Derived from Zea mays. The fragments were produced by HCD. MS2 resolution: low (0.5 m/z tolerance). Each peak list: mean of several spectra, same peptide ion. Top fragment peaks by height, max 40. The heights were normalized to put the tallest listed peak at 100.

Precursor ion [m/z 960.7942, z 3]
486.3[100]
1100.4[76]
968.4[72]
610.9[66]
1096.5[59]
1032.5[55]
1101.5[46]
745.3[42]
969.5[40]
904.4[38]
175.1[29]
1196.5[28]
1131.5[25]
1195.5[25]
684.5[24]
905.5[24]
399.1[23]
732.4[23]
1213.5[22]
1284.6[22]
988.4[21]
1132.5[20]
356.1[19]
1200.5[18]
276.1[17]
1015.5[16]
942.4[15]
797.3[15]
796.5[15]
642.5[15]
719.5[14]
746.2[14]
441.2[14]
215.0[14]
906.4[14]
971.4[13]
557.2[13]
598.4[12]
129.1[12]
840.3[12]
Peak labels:
mz,ion
175.1,y1
276.1,y2
486.3,y4
557.2,b6
598.4,y10²⁺ or b12-H2O²⁺
684.5,b14-H2O²⁺
745.3,b8
746.2,b8+i
796.5,y6
968.4,y8
969.5,y8+i
971.4,b10
1096.5,y9
1100.4,b11
1101.5,b11+i
1195.5,y10
1196.5,b12-NH3
1213.5,b12
Best hit: KANAGDSTPEELATATQVQGDYM[Oxidation]PITR
Match confidence: 99%
Theoretical neutral mass: 2879.3607 Da | Matched intensity: 57% | Bond coverage: 12 of 26 | Order taken from the database: K1-D6, S7-T8, P9-E10, A13-Q17, G20-D21, Y22-M23, P24-I25